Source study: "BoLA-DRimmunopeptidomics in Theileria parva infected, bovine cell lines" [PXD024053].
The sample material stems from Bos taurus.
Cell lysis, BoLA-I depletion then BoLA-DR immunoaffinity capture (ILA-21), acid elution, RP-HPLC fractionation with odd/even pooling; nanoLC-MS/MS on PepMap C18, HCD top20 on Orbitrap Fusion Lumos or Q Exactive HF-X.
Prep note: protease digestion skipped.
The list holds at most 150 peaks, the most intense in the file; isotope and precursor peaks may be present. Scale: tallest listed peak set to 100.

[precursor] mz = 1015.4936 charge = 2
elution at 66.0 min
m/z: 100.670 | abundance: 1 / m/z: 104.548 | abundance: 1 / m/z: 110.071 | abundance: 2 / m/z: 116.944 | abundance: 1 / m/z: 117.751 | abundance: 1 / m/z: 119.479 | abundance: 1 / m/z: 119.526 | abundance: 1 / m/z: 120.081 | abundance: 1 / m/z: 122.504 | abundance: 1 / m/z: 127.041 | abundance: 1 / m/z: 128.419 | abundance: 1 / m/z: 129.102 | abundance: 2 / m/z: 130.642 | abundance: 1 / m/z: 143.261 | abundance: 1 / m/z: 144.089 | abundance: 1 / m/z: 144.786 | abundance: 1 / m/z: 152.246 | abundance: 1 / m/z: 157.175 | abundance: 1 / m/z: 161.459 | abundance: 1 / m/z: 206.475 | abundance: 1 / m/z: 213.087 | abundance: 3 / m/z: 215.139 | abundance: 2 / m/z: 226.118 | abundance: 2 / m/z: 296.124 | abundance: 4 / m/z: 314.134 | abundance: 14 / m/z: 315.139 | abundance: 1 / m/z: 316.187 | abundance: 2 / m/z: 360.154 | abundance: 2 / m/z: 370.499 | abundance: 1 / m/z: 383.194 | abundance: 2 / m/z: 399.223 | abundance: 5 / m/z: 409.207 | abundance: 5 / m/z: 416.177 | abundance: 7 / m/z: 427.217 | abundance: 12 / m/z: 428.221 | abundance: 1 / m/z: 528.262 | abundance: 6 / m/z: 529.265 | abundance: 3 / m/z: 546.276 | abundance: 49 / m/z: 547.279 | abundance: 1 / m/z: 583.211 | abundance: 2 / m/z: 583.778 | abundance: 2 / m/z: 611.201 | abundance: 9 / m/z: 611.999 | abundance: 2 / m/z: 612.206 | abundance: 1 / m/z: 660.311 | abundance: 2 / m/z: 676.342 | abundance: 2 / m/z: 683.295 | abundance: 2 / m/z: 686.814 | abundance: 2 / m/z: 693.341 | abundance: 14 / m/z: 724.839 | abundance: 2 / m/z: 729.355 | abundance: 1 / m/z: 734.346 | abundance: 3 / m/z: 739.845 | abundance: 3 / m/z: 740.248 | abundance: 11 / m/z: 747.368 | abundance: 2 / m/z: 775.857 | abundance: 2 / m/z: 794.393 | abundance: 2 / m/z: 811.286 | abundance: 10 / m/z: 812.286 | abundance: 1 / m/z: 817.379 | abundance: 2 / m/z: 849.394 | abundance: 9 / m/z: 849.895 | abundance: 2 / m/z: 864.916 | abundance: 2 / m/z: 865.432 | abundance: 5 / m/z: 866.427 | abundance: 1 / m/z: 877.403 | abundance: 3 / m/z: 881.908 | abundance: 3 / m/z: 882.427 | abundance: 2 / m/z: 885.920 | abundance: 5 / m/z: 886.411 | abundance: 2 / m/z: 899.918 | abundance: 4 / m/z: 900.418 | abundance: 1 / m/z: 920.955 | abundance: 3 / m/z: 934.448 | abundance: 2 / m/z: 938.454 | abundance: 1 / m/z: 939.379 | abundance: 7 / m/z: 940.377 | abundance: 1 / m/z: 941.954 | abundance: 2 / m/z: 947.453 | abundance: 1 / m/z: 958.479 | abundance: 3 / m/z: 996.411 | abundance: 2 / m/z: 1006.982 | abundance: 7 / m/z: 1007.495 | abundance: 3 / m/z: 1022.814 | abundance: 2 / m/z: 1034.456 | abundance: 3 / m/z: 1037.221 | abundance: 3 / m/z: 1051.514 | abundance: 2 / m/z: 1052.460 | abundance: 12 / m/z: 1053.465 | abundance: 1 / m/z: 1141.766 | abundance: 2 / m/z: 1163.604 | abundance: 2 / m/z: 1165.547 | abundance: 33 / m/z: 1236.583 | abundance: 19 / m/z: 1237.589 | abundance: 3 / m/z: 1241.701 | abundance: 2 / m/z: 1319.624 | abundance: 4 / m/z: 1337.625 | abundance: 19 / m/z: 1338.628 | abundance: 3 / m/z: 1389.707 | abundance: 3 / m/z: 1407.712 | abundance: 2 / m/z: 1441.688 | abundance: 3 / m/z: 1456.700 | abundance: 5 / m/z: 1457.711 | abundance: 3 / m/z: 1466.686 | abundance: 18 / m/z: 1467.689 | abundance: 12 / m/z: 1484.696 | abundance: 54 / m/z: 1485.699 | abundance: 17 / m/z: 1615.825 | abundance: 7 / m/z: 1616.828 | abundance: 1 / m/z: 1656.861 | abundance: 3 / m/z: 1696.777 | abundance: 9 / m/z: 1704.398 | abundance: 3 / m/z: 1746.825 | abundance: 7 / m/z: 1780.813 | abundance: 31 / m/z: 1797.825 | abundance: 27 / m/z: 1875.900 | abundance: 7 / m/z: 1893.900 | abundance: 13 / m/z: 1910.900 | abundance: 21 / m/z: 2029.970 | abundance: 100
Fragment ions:
* 546.276 = y5
* 693.341 = y6
* 794.393 = y7
* 865.432 = y8
* 611.201 = b6
* 740.248 = b7
* 811.286 = b8
* 939.379 = b9
* 1052.460 = b10
* 1165.547 = b11
* 1236.583 = b12
* 1337.625 = b13
* 1484.696 = b14
* 1696.777 = b16
* 1797.825 = b17
* 1910.900 = b18
* 215.139 = y2-H2O
* 316.187 = y3-H2O
* 528.262 = y5-H2O
* 920.955 = y17-NH3^2+
* 1034.456 = b10-H2O
* 1319.624 = b13-H2O
* 660.311 = b13-H2O^2+
* 1466.686 = b14-H2O
* 734.346 = b14-NH3^2+
* 1780.813 = b17-NH3
* 1893.900 = b18-NH3
* 947.453 = b18-NH3^2+
* 583.211 = a6
* 1456.700 = a14
* 1006.982 = precursor-NH3^2+
* 2029.970 = precursor
* 213.087 = int(PD)
* 296.124 = int(PDT-H2O)
* 314.134 = int(PDT)
* 360.154 = int(FPD)
* 427.217 = int(PDTL)
* 110.071 = immonium H
* 120.081 = immonium F
* 315.139 = int(PDT) 13C
* 428.221 = int(PDTL) 13C
* 529.265 = y5-H2O 13C
* 547.279 = y5 13C
* 612.206 = b6 13C
* 812.286 = b8 13C
* 866.427 = y8 13C
* 940.377 = b9 13C
* 1053.465 = b10 13C
* 1237.589 = b12 13C
* 1338.628 = b13 13C
* 1457.711 = a14 13C
* 1467.689 = b14-H2O 13C
* 1485.699 = b14 13C
ID: DGDDAHEAKLIATFPDTLT
Certainty: near certain
Modifications: none; Mass error: +4.3 ppm; Cleavages seen: 12 of 18; Protein match: Integrin alpha-6 (ITGA6, E1BFQ6); Location: 730-748; Taxon: Bos taurus; Measured neutral mass: 2028.973 Da; Stretches of unproven order: D1-H6, P15-D16